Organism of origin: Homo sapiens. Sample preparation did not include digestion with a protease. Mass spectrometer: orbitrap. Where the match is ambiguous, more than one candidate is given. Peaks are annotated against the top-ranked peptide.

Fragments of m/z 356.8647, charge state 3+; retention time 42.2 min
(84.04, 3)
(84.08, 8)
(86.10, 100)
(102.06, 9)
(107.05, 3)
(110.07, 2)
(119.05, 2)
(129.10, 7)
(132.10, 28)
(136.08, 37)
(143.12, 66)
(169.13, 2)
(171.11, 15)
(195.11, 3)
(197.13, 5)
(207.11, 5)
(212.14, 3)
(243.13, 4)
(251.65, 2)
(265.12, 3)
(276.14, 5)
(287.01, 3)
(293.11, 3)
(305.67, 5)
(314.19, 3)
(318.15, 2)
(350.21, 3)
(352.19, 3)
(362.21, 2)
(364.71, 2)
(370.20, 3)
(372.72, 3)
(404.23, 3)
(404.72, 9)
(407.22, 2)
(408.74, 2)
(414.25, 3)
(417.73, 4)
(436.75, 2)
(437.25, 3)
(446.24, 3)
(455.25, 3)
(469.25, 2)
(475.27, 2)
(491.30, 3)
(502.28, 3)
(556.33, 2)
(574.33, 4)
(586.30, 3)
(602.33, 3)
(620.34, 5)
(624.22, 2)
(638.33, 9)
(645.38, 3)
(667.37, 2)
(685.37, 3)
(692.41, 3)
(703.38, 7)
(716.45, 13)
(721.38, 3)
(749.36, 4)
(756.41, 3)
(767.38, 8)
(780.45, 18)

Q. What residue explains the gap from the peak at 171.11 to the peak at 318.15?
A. The distance between the peaks is 147.04, which fits the residue mass of methionine (M) with oxidation, 147.04.

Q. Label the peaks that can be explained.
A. y1 (132.10), b2 (171.11), b3 (318.15), b4 (446.24), b5 (574.33), b6 (645.38), b7++ (404.72), b8++ (469.25), y2-H2O (243.13), b5-H2O (556.33), b6-H2O++ (314.19), a2 (143.12), internal YE-CO (265.12), internal M[Oxidation]K (276.14), internal YE (293.11), internal M[Oxidation]KK (404.23), internal M[Oxidation]KKA (475.27), internal KKAY (491.30), K-NH3 immonium (84.08), L/I immonium (86.10), E immonium (102.06), Y immonium (136.08)

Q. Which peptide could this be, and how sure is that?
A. GLM[Oxidation]KKAYEL
Match probability: 0.85
Also possible: GIM[Oxidation]KKAYEL, probability 0.10
The I/L forms fit the peaks equally well.

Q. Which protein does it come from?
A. Myocyte-specific enhancer factor 2A (MEF2A, Q02078), residues 27 to 35; number of other genes with the same peptide: 4.

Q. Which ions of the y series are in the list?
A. y1.